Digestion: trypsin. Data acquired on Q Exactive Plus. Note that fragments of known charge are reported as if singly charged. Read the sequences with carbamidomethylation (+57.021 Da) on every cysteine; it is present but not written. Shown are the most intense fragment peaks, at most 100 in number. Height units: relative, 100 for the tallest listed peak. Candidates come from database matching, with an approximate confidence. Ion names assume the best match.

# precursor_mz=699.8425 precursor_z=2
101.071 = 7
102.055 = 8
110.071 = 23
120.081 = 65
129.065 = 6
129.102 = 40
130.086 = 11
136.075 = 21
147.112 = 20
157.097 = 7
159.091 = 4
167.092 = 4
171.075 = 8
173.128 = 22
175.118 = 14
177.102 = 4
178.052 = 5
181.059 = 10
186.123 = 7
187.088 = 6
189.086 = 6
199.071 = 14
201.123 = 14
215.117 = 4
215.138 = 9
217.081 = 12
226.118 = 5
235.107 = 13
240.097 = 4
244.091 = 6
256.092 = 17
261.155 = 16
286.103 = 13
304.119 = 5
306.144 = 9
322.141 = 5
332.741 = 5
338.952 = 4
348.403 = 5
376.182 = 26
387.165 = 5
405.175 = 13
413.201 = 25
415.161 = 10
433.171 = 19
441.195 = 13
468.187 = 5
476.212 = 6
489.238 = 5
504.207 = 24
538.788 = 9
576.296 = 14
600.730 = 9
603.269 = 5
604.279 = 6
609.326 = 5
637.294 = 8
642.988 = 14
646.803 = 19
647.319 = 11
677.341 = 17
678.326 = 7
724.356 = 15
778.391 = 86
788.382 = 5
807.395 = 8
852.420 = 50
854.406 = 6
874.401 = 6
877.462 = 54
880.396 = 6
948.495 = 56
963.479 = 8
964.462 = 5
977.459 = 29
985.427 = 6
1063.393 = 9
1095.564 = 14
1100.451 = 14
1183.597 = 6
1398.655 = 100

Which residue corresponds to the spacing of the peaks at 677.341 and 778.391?
That is a gap of 101.050, so it matches threonine (T) (residue mass 101.048).

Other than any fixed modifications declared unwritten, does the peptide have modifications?
No, none.

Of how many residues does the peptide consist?
13 residues long.

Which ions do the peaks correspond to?
147.112 -> y1 | 261.155 -> y2 | 376.182 -> y3 | 576.296 -> y5 | 677.341 -> y6 | 778.391 -> y7 | 877.462 -> y8 | 948.495 -> y9 | 1095.564 -> y10 | 217.081 -> b2 | 129.102 -> y1-H2O | 130.086 -> y1-NH3 | 199.071 -> b2-H2O | 286.103 -> b3-H2O | 433.171 -> b4-H2O | 504.207 -> b5-H2O | 603.269 -> b6-H2O | 102.055 -> a1 | 189.086 -> a2 | 306.144 -> int. SFA | 322.141 -> int. SSF | 120.081 -> Imm-F

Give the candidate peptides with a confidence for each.
ESSFAVTTSIDNK - 99%